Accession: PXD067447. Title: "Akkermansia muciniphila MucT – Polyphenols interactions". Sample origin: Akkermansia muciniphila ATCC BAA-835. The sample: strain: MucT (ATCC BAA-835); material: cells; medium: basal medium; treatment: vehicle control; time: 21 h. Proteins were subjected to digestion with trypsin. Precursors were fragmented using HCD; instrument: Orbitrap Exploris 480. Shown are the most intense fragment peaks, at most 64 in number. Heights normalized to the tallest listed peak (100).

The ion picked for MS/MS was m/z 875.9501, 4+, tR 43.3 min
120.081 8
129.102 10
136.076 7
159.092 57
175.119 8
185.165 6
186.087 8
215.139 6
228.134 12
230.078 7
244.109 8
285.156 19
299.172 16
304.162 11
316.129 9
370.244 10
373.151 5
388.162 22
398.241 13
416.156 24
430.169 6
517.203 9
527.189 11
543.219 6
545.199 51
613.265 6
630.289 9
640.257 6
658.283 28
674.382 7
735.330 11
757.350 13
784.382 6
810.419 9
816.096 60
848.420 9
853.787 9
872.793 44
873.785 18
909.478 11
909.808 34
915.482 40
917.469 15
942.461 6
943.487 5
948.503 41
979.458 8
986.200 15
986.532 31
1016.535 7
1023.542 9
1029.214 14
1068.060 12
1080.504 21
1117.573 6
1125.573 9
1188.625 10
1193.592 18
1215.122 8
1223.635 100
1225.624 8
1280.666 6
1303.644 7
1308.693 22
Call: DGGWEIVQGLPVDAFSREKIDATVNELKEER, 0.99
Mods: none
Calculated monoisotopic mass: 3499.7583 Da
Precursor mass error: +3.7 ppm
Matched intensity: 77%
Cleavages seen: 20 of 30
Protein: Malate dehydrogenase (mdh, B2UKY5)
Location: 290-320
Species: Akkermansia muciniphila
What each peak is:
120.081 8 Imm-F
129.102 10 ?
136.076 7 ?
159.092 57 Imm-W
175.119 8 y1
185.165 6 ?
186.087 8 ?
215.139 6 ?
228.134 12 int. VQ
230.078 7 b3
244.109 8 int. GW
285.156 19 int. VQG
299.172 16 int. QGL
304.162 11 y2
316.129 9 int. WE
370.244 10 ?
373.151 5 int. GWE
388.162 22 a4
398.241 13 int. IVQG
416.156 24 b4
430.169 6 int. GGWE
517.203 9 a5
527.189 11 b5-H2O
543.219 6 ?
545.199 51 b5
613.265 6 ?
630.289 9 a6
640.257 6 ?
658.283 28 b6
674.382 7 y5
735.330 11 ?
757.350 13 b7
784.382 6 ?
810.419 9 ?
816.096 60 y21^3
848.420 9 ?
853.787 9 y22^3
872.793 44 y23^3
873.785 18 ?
909.478 11 ?
909.808 34 ?
915.482 40 y15^2
917.469 15 y7
942.461 6 ?
943.487 5 ?
948.503 41 y25^3
979.458 8 ?
986.200 15 y26^3
986.532 31 y26^3+i
1016.535 7 y8
1023.542 9 b28^3
1029.214 14 y27^3
1068.060 12 y18^2
1080.504 21 ?
1117.573 6 y9
1125.573 9 y19^2
1188.625 10 y10
1193.592 18 ?
1215.122 8 y21-NH3^2
1223.635 100 y21^2
1225.624 8 ?
1280.666 6 ?
1303.644 7 y11
1308.693 22 y23^2
Further peaks fit a co-eluting peptide: AGGPNYLTMLGSWEEK, 2+, precursor 876.92. Ions: b3 186.087, y6 735.330, y7 848.420, y8 979.458, y9 1080.504, y10 1193.592